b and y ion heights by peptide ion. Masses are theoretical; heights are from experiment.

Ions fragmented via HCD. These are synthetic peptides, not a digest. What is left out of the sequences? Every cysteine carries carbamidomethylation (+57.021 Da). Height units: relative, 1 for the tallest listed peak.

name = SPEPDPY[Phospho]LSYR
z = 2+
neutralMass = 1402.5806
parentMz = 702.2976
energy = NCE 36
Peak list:
175.119;0.11 y1
185.092;0.36 b2
314.135;0.14 b3
338.182;0.04 y2
425.214;0.07 y3
439.694;0.46 y6++
497.208;0.03 y7++
526.214;0.02 b5
538.298;0.07 y4
545.734;0.13 y8++
781.328;0.05 y5
878.381;1.00 y6
993.408;0.08 y7
1090.460;0.26 y8
1219.503;0.01 y9

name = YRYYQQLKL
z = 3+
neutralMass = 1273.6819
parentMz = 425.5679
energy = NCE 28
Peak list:
132.102;0.18 y1
242.121;0.02 b3++
260.197;0.57 y2
320.172;0.61 b2
323.653;0.03 b4++
373.281;0.31 y3
387.682;0.14 b5++
451.711;0.04 b6++
483.235;1.00 b3
501.340;0.28 y4
556.317;0.05 y8++
629.398;0.09 y5
646.298;0.80 b4
774.357;0.31 b5
902.416;0.11 b6
1015.500;0.06 b7

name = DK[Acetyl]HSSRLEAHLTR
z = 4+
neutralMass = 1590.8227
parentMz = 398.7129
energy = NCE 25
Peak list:
175.119;0.03 y1
195.129;0.04 y3++
263.658;0.06 y4++
276.167;0.16 y2
286.140;0.07 b2
299.177;0.15 y5++
361.540;0.03 y9+++
377.186;0.04 b6++
389.251;0.36 y3
390.551;0.25 y10+++
401.867;0.12 b10+++
423.199;0.04 b3
433.728;0.01 b7++
436.237;1.00 y11+++
439.562;0.05 b11+++
492.939;0.05 y12+++
498.249;0.17 b8++
526.310;0.01 y4
533.767;0.18 b9++
585.323;0.13 y10++
602.297;0.05 b10++
658.839;0.01 b11++
1066.528;0.03 b9

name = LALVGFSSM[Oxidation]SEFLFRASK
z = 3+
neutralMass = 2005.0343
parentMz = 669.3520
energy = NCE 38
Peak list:
147.113;0.16 y1
185.128;1.00 b2
234.145;0.11 y2
298.213;0.35 b3
305.182;0.08 y3
461.283;0.19 y4
542.793;0.03 y9++
608.352;0.29 y5
616.311;0.04 y10++
659.827;0.03 y11++
703.343;0.08 y12++
721.436;0.28 y6
776.877;0.02 y13++
805.388;0.09 y14++
854.922;0.03 y15++
868.504;0.38 y7
997.547;0.21 y8
1084.579;0.41 y9
1231.614;0.04 y10
1318.646;0.04 y11
1405.678;0.05 y12
1545.766;0.06 b14

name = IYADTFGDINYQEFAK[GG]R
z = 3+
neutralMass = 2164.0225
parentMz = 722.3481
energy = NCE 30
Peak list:
175.119;0.38 y1
277.155;0.88 b2
318.185;0.04 y4++
348.192;0.13 b3
417.257;0.28 y2
446.735;0.02 y6++
463.219;0.11 b4
488.294;0.48 y3
528.267;0.09 y7++
564.266;0.09 b5
585.289;0.05 y8++
635.362;0.84 y4
641.831;0.07 y9++
699.344;0.03 y10++
711.335;0.06 b6
727.855;0.11 y11++
764.405;1.00 y5
801.389;0.16 y12++
851.913;0.10 y13++
883.383;0.24 b8
892.464;0.84 y6
909.426;0.06 y14++
944.945;0.14 y15++
996.467;0.06 b9
1026.477;0.05 y16++
1055.527;0.47 y7
1110.510;0.07 b10
1169.570;0.65 y8
1273.573;0.02 b11
1282.654;0.16 y9
1397.681;0.08 y10
1454.702;0.19 y11
1601.771;0.04 y12